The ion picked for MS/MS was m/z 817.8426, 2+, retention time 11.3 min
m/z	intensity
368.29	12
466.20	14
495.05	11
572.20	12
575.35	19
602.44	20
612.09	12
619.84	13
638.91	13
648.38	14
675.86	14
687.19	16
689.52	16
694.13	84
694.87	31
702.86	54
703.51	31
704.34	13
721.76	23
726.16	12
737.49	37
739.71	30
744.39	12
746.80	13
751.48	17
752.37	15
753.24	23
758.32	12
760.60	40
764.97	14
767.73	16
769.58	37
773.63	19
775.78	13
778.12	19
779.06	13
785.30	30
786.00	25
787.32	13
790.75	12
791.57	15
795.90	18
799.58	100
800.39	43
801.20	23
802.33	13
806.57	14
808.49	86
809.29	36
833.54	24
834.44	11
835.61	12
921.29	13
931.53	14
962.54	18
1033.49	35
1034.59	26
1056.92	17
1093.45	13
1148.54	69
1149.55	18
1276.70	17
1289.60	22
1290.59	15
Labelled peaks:
y6 575.35
y8 +EE 833.54
y9 +E 962.54
y10 +A 1033.49
y11 +D 1148.54
y12 +K 1276.70
y12^2+ 638.91
y13^2+ +Q 702.86
y14^2+ +D 760.60
b5 602.44
b8 +AEE 931.53
b12 1289.60
b7-17 785.30
y8 isotope 834.44
y10 isotope 1034.59
y11 isotope 1149.55
b12 isotope 1290.59
ID: DDQKDAEEEGGDQAK, confident
Modifications: none
Explained intensity: 29%
Bonds covered: 10 of 14
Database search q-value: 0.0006
Observed mass: 1633.671 Da
Order not shown by the fragments: G10-D12, Q13-K15

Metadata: Sample details: run type: standard; material: synthetic tryptic peptide pool. Spectra were acquired by CID fragmentation; the instrument was Orbitrap Fusion ETD. Low-resolution MS/MS; allow 0.5 m/z on fragment masses. Origin: chemical peptide synthesis.